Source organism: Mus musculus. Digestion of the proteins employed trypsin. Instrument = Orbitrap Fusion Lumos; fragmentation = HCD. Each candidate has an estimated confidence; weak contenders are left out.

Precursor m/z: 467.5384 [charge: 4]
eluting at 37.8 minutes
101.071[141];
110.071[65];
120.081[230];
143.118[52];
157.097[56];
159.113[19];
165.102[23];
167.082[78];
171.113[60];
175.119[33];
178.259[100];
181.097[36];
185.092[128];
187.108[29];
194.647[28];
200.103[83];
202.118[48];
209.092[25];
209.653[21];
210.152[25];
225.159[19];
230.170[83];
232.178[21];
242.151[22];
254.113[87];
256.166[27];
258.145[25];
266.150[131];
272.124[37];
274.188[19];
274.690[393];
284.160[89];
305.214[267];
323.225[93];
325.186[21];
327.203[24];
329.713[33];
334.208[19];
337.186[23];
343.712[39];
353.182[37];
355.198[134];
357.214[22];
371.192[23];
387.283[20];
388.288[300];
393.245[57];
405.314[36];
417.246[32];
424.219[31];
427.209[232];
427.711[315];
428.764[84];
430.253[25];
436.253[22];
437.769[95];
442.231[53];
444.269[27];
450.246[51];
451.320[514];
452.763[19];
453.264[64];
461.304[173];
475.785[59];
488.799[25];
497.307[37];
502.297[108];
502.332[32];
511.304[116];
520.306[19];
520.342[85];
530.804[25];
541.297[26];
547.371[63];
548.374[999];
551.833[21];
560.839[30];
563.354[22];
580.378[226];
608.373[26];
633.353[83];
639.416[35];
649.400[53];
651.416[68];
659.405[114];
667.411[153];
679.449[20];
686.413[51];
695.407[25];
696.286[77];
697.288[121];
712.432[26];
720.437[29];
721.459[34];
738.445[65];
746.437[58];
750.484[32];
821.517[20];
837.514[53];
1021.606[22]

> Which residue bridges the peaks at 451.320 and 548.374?
The two peaks differ by 97.054; this matches proline (P), residue mass 97.053.

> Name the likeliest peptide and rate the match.
FK[+304.2071]SPSVAVAQPK[+304.2071]
Posterior probability: 99%

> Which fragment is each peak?
- Q immonium, 101.07
- F immonium, 120.08
- int AVA, 242.15
- int SPS-H2O, 254.11
- int SVA, 258.15
- int PSV-H2O, 266.15
- int SPS, 272.12
- y2++, 274.69
- int PSV, 284.16
- intact tag, 305.21
- b3++, 334.21
- int PSVA, 355.20
- int SVAV, 357.21
- int SPSV, 371.19
- b5-H2O++, 417.25
- y1+, 451.32
- b6++, 475.79
- b7-H2O++, 502.30
- b7++, 511.30
- y2+, 548.37
- b8-H2O++, 551.83
- b8++, 560.84
- b2-NH3+, 563.35
- b2+, 580.38
- a3+, 639.42
- b3-H2O+, 649.40
- y3-NH3+, 659.41
- b3+, 667.41
- b7+, 1021.61

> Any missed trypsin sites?
1 in total, after K2.

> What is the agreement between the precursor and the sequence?
The mass error is +1.1 ppm, as the calculated m/z is 467.5379.

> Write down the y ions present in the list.
y1 and y2.

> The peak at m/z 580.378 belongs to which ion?
m/z 580.378 is b2+: the first 2 residues (FK), charge 1+.